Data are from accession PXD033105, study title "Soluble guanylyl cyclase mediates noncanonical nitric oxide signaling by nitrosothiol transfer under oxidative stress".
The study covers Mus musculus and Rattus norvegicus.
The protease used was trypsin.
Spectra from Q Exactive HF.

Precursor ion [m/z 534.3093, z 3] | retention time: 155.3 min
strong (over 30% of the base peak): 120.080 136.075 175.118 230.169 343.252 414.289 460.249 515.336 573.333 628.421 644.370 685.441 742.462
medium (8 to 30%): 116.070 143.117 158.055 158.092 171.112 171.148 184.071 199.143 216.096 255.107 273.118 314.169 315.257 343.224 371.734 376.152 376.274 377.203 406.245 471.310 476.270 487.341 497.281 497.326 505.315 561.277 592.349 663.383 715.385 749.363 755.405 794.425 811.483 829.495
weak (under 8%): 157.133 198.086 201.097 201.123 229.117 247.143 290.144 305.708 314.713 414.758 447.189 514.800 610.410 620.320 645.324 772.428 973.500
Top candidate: [+229.1629]-LATLGGSQALGLDR
Match confidence: very strong, 99%
Calculated mass: 1599.9147 Da | Precursor error: -5.4 ppm | Matched intensity: 66% | Bonds covered: 12 of 13 | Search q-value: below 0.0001 | Neutral mass: 1599.906 Da | Residues the ladder does not order: G11-L12
Peak labels: [(175.118, "y1"), (290.144, "y2"), (460.249, "y4"), (573.333, "y5"), (644.370, "y6"), (772.428, "y7"), (973.500, "y10"), (343.252, "b1"), (414.289, "b2"), (515.336, "b3"), (628.421, "b4"), (685.441, "b5"), (742.462, "b6"), (829.495, "b7"), (158.092, "y1-NH3"), (273.118, "y2-NH3"), (755.405, "y7-NH3"), (497.326, "b3-H2O"), (610.410, "b4-H2O"), (811.483, "b7-H2O"), (315.257, "a1"), (487.341, "a3"), (143.117, "int(LG-CO)"), (171.112, "int(LG)"), (198.086, "int(SQ-H2O)"), (201.123, "int(LD-CO)"), (216.096, "int(SQ)"), (229.117, "int(LD)"), (230.169, "intact tag")]